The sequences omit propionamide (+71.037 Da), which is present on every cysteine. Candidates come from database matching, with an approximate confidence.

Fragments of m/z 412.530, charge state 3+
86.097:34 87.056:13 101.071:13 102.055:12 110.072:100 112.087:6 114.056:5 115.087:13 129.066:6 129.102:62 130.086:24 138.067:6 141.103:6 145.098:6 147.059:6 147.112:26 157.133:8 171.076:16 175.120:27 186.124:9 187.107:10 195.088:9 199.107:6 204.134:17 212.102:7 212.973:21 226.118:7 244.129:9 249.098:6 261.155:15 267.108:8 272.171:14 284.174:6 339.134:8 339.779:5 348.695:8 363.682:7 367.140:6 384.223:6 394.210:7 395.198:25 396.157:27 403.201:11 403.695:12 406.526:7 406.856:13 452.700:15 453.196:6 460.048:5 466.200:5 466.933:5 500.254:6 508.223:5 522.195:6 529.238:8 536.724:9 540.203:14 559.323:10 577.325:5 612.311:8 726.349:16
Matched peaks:
y1 +K 147.112
y2 +G 204.134
y5 +NLQ 559.323
y6^2 +H 348.695
b2 +HG 195.088
b5 +ESE 540.203
b6^2 +H 339.134
b7^2 +N 396.157
b8^2 +L 452.700
y1-18 129.102
y1-17 130.086
y2-18 186.124
y2-17 187.107
b5-18 522.195
b9-17^2 508.223
b10-17^2 536.724
precursor-18^3 406.526
precursor-17^3 406.856
internal-EH-18 249.098
internal-EH 267.108
immonium L/I 86.097
immonium N 87.056
immonium Q 101.071
immonium E 102.055
immonium H 110.072
Suggested sequence: HGESEHNLQGK
How sure: 99%
Other possibilities: nothing close
Elemental formula: C50H78N18O19
Theoretical neutral mass: 1234.5691 Da
Bonds covered: 7 of 10
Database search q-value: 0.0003
From protein: 6-phosphofructo-2-kinase/fructose-2,6-biphosphatase 3 (PFKFB3, F6R7S9)
Residues the ladder does not order: H1-G2, E3-E5

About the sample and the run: This one is from Bos taurus. Conditions of this sample: strain: German Holstein; material: kidney cortex and medulla; medium: total mixed ration, 15% crude protein. Peptides were produced with trypsin as the protease. Spectra from Q Exactive HF.